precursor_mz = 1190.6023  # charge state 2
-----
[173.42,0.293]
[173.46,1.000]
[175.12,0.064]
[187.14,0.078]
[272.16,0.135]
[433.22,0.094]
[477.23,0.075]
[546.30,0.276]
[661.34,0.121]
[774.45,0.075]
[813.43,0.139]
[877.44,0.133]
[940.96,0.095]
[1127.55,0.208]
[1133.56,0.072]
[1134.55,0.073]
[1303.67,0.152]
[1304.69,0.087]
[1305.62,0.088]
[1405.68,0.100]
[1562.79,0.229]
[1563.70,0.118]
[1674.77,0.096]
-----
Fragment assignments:
y1	175.12
a2	187.14
b3	272.16
y4	433.22
y5	546.30
y6	661.34
y11	1133.56
b12	1134.55
y13	1303.67
y16	1562.79
Best hit: TIGM[+15.9949]SALQGTTGLNSGTIDLSGNR
Confidence in the match: 90%
Also possible: none
Chemical formula: C96H166N30O38S | Monoisotopic mass: 2379.1700 Da | Precursor mass error: +8.4 ppm | Matched intensity: 34% | Cleavages seen: 9 of 23 | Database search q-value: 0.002 | Species: Fusobacterium nucleatum | Order not fixed by the main ion series: T1-G3, M4-Q8, G9-T11, N14-I18, S21-N23

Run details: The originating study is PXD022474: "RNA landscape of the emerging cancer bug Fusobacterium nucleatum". The sample was taken from Fusobacterium nucleatum subsp. nucleatum ATCC 23726. The sample: strain: ATCC 23726. The digesting enzyme was trypsin. The fragmentation method was HCD, and the measurements were made on Orbitrap Fusion.